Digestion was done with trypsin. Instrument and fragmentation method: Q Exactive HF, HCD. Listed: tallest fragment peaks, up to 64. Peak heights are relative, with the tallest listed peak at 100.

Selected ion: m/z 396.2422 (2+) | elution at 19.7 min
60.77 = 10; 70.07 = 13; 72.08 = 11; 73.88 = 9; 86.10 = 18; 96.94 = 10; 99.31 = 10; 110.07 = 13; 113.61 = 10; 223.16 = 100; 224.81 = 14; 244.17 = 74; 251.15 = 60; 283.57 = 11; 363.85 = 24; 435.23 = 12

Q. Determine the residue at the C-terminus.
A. K (lysine).

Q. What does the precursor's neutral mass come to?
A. That works out to 790.470 Da: (m/z − 1.00728) × 2.

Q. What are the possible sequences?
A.
1) HIPSIPK (prob. 90%)

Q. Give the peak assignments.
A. {"y2": 244.17, "b2": 251.15, "b4": 435.23, "a2": 223.16, "imm. P": 70.07, "imm. L/I": 86.10, "imm. H": 110.07}